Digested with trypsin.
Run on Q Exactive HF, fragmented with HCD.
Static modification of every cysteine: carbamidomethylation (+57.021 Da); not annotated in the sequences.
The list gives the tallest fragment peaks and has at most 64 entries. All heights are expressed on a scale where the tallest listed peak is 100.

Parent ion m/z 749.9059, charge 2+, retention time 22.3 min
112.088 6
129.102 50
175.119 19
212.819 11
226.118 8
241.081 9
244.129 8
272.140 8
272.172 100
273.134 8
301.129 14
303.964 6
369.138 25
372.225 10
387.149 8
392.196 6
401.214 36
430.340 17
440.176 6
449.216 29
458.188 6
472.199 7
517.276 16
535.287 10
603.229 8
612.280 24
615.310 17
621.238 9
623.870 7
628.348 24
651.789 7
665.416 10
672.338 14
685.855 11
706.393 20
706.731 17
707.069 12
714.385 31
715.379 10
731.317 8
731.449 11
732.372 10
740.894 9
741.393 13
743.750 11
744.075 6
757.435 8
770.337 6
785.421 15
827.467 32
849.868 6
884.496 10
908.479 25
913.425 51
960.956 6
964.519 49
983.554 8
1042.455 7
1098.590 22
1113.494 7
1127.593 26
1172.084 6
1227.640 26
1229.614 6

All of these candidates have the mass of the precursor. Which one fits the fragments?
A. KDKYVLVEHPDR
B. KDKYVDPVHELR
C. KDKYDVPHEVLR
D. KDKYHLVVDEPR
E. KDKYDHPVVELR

Choose D, KDKYHLVVDEPR.

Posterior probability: 99%
Peak assignments: 175.119 y1, 272.172 y2, 401.214 y3, 615.310 y5, 714.385 y6, 827.467 y7, 964.519 y8, 1127.593 y9, 628.348 y10²⁺, 685.855 y11²⁺, 244.129 b2, 372.225 b3, 535.287 b4, 672.338 b5, 785.421 b6, 884.496 b7, 983.554 b8, 1098.590 b9, 1227.640 b10, 226.118 b2-H2O, 517.276 b4-H2O, 757.435 a6, 740.894 precursor-H2O²⁺, 741.393 precursor-NH3²⁺, 273.134 internal-YH-CO, 301.129 internal-YH, 112.088 immonium R-NH3